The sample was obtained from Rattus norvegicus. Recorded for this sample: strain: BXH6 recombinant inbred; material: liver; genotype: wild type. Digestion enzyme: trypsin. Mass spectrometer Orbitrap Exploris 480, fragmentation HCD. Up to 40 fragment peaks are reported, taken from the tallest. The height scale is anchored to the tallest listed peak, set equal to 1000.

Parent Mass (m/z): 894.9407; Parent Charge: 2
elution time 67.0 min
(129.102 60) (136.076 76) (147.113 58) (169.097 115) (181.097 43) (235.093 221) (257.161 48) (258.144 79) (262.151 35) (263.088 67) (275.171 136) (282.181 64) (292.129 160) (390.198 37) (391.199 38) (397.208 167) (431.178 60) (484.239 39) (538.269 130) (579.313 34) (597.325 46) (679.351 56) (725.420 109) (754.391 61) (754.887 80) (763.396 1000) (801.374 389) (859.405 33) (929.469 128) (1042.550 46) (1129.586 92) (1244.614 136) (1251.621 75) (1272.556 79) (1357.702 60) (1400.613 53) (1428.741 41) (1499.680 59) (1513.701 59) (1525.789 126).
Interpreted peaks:
147.113: y1 +K
275.171: y2 +Q
390.198: y3 +D
801.374: y7
929.469: y8 +K
1042.550: y9 +L
1129.586: y10 +S
1244.614: y11 +D
1357.702: y12 +L
679.351: y12++
1428.741: y13 +A
1525.789: y14 +P
763.396: y14++
263.088: b2 +C[Methylthio]I
431.178: b4 +PA
859.405: b8
1513.701: b14
129.102: y1-H2O
257.161: y2-H2O
258.144: y2-NH3
754.391: y14-H2O++
754.887: y14-NH3++
1251.621: b12-H2O
235.093: a2
169.097: int. PA
282.181: int. IPA
397.208: int. PALD
484.239: int. PALDS
597.325: int. PALDSL
Best hit: C[Methylthio]IPALDSLKPANEDQK as its M+1 isotope, fairly high
PTMs: methylthio (MMTS) blocking on C1; Formula: C75H126N20O26S2; Stretches of unproven order: C1-I2, P10-E13